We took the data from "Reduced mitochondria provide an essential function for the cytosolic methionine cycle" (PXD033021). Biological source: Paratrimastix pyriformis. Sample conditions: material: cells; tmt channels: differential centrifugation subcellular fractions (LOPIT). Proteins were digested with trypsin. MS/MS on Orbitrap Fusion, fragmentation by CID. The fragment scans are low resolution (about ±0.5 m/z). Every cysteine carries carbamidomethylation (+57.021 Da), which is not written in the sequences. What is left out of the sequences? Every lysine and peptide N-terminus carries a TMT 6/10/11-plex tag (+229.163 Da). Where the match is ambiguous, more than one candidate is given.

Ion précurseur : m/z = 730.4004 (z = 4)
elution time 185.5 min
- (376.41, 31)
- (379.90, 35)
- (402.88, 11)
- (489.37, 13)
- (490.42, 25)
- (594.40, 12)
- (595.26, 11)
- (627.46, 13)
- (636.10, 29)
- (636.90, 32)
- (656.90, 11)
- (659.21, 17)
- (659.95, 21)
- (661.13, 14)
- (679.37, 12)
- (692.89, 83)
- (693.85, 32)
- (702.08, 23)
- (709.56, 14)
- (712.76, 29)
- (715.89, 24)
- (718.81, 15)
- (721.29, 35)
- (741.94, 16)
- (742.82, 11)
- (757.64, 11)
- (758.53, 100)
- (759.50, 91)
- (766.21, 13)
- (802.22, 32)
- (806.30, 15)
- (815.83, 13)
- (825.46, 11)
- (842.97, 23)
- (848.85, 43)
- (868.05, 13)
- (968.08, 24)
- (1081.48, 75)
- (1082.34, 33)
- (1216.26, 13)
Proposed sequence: FLLNSPWTTIEAMEANLPGDLK (confidence 90%)
Modified residues: only the fixed ones | Elemental formula: C128[13C]8H214N28[15N]2O38S | Calculated monoisotopic mass: 2917.5665 Da | Precursor mass error: +2.0 ppm | Explained intensity: 35% | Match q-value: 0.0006 | Neutral mass: 2917.572 Da | Residues whose order the peaks leave open: F1-L2, L3-T9, E11-A12, M13-L17, P18-D20
Labelled peaks:
* 376.41 = y1
* 379.90 = y5^2
* 489.37 = y2
* 490.42 = b2
* 659.21 = y10^2
* 702.08 = b10^2
* 757.64 = b11-H2O^2
* 758.53 = y5
* 802.22 = b12^2
* 815.83 = y13^2
* 1081.48 = b17^2